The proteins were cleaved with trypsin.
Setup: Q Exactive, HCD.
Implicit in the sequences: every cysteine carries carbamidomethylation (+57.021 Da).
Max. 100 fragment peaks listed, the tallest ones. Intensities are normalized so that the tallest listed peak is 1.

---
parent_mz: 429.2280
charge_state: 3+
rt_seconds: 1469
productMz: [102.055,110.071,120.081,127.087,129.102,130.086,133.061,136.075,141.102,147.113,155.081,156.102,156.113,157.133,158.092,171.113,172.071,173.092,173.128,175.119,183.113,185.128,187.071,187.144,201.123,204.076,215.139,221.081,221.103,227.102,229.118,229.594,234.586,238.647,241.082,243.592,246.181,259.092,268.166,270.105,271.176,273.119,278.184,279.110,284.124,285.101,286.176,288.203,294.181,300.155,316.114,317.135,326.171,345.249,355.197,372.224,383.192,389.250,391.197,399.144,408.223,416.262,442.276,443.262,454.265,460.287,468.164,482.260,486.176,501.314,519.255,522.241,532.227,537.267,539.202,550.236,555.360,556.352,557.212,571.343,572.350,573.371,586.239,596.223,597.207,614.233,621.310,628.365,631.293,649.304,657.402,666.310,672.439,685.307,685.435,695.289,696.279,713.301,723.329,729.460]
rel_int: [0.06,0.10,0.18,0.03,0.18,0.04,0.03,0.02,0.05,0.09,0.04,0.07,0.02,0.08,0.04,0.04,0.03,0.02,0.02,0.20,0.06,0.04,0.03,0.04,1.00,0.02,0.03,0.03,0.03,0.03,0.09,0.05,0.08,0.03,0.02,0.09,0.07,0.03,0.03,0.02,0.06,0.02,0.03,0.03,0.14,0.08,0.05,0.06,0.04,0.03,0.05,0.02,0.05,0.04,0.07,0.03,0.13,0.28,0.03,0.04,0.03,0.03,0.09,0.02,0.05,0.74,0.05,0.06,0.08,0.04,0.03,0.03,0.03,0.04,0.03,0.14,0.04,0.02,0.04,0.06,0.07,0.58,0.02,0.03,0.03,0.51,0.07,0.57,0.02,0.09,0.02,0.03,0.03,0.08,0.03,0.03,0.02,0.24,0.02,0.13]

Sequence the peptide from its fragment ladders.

Precursor m/z 429.2280 at 3+ works out to 1284.662 Da neutral mass.

y ions in order from the C-terminus, measured from water plus a proton (19.018):
y1 175.119: +156.101 = R
y2 288.203: +113.084 = L/I
y3 389.250: +101.047 = T
y4 460.287: +71.037 = A
y5 573.371: +113.084 = L/I
y6 672.439: +99.068 = V
y7 729.460: +57.021 = G
Between the last y ion and the whole peptide (MH+): 556.21 = residues not identified by this step

b-ion ladder, read starting at the N-terminus, from a single proton (1.007):
b2 285.101: +284.094 = a gap that may be H + M(+15.99) (this step gives no order)
b3 399.144: +114.043 = N
b4 486.176: +87.032 = S
b5 557.212: +71.036 = A
b6 614.233: +57.021 = G
b7 713.301: +99.068 = V

These steps get as far as (284.094 Da)NSAGVLATLR, leaving the gaps open. Leu and Ile weigh the same, so both are written L.

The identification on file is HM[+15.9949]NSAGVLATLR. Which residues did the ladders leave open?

284.094: HM[+15.9949], 284.094 by calculation
Peptide mass: 1284.661 Da (calculated).

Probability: 99%
Marked peaks: imm(H) 110.071, int(AT-H2O) 155.081, int(LA-CO) 157.133, y1-NH3 158.092, int(AT) 173.092, y1 175.119, int(LA) 185.128, int(TL-CO) 187.144, int(TL) 215.139, b2-CH4SO 221.103, b4-H2O(2+) 234.586, b4(2+) 243.592, int(LAT-H2O) 268.166, b5-H2O(2+) 270.105, y2-NH3 271.176, int(NSA) 273.119, y5-H2O(2+) 278.184, b5(2+) 279.110, b2 285.101, int(LAT) 286.176, y2 288.203, y3-NH3 372.224, y3 389.250, b3 399.144, y4-H2O 442.276, y4-NH3 443.262, y4 460.287, b4-H2O 468.164, b4 486.176, b5-H2O 539.202, b6-CH4SO 550.236, y5-H2O 555.360, b5 557.212, y5 573.371, a6 586.239, b6-H2O 596.223, b6-NH3 597.207, b6 614.233, b7-CH4SO 649.304, y6 672.439, a7 685.307, b7-H2O 695.289, b7-NH3 696.279, b7 713.301, y7 729.460
Likely interfering peptide: DIGPEVVK (2+), giving y1 147.113, b2 229.118, y2 246.181, y3 345.249, b4 383.192, y5 571.343, y6 628.365